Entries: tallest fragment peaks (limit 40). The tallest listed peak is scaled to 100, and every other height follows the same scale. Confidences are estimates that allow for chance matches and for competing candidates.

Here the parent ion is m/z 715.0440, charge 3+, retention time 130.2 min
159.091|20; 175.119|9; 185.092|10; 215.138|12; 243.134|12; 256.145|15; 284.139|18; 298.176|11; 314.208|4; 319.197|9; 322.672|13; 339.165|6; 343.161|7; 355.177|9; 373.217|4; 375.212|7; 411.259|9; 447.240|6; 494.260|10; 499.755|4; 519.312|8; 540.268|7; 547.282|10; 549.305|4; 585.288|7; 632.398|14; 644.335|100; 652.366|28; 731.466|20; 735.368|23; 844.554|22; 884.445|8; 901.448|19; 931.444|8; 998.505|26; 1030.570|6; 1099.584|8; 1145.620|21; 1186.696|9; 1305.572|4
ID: TPVLPSGPPIADPWAPSSPTR (90%)
PTMs: none
Molecular formula: C98H151N25O29
Theoretical neutral mass: 2142.1110 Da
Explained intensity: 65%
Backbone bonds with an ion: 9 of 20
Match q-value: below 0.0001
Species: Mus musculus
Measured neutral mass: 2142.110 Da
Assignments:
159.091|20 (immonium W); 175.119|9 (y1); 185.092|10 (internal-PS); 215.138|12 (unknown); 243.134|12 (unknown); 256.145|15 (internal-PW-CO); 284.139|18 (internal-PW); 298.176|11 (b3); 314.208|4 (unknown); 319.197|9 (unknown); 322.672|13 (y6^2); 339.165|6 (internal-PSGP); 343.161|7 (internal-APSS); 355.177|9 (internal-PWA); 373.217|4 (y3); 375.212|7 (unknown); 411.259|9 (b4); 447.240|6 (unknown); 494.260|10 (internal-PPIAD); 499.755|4 (y9^2); 519.312|8 (unknown); 540.268|7 (unknown); 547.282|10 (y5); 549.305|4 (internal-PSGPPI); 585.288|7 (unknown); 632.398|14 (unknown); 644.335|100 (y6); 652.366|28 (b7); 731.466|20 (unknown); 735.368|23 (unknown); 844.554|22 (unknown); 884.445|8 (unknown); 901.448|19 (y8); 931.444|8 (unknown); 998.505|26 (y9); 1030.570|6 (unknown); 1099.584|8 (unknown); 1145.620|21 (b12); 1186.696|9 (unknown); 1305.572|4 (unknown)

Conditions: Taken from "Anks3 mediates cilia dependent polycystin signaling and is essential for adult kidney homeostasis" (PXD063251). The analysed material came from Mus musculus. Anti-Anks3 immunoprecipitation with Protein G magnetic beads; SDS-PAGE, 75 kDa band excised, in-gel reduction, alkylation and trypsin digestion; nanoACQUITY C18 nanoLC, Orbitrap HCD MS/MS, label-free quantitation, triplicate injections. Digestion enzyme: trypsin. Mass spectrometer used: Q Exactive Plus.